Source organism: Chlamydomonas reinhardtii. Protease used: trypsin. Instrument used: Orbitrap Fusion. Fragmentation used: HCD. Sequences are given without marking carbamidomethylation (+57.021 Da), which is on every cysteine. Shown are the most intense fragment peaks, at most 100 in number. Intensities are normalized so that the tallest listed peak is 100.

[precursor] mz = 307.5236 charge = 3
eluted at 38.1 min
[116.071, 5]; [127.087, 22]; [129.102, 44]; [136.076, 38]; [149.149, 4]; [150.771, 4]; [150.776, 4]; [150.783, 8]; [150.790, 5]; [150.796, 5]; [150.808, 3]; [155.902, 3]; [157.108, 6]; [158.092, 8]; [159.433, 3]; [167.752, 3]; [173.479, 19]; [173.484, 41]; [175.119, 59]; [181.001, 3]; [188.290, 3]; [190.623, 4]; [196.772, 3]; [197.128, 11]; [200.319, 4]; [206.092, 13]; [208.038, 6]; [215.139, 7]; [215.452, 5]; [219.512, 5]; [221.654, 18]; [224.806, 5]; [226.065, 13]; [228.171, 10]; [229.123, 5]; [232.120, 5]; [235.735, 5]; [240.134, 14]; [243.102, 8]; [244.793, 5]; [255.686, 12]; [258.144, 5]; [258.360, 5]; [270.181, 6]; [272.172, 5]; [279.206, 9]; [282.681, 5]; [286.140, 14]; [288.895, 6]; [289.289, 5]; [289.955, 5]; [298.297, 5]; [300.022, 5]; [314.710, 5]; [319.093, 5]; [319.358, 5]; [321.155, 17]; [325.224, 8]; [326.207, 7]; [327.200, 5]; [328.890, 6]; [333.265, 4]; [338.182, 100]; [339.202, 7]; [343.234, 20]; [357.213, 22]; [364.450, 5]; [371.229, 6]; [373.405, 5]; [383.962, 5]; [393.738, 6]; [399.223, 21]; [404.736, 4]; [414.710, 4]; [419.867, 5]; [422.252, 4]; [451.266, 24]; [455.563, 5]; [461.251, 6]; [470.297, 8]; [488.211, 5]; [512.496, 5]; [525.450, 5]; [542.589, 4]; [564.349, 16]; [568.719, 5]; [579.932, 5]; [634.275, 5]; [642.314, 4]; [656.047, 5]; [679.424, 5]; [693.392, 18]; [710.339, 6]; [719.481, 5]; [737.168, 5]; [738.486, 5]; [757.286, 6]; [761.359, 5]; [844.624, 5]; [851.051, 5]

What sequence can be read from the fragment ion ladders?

The 3+ precursor at m/z 307.5236 corresponds to a neutral mass of 919.549 Da.

y-ion ladder, read starting at the C-terminus, from H2O plus a proton (19.018):
y1 175.119: +156.101 = R
y2 338.182: +163.063 = Y
y3 451.266: +113.084 = L/I
y4 564.349: +113.083 = L/I
y5 693.392: +129.043 = E
How far from the last y ion to MH+? 227.16 = a gap (could be K + V, in either order)

b-ion series, N-terminus onward, starting at 1.007 (a proton):
b2 228.171: +227.164 = a gap (could be K + V, in either order)
b3 357.213: +129.042 = E
b4 470.297: +113.084 = L/I
From the last b ion to the whole peptide (MH+ - H2O): 432.25 = an unassigned stretch

Partial sequence: <gap 227.164>ELLYR. Leu and Ile weigh the same, so both are written L.

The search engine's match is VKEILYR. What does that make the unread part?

- VK: calculated 227.163, observed 227.164
Calculated mass 919.549 Da; observed 919.549 Da.

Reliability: 99%
Fragment annotation: 136.076 immonium Y, 157.108 y1-H2O, 158.092 y1-NH3, 175.119 y1, 228.171 b2, 282.681 y4++, 321.155 y2-NH3, 338.182 y2, 339.202 b3-H2O, 357.213 b3, 371.229 internal KEI, 451.266 y3, 470.297 b4, 564.349 y4, 693.392 y5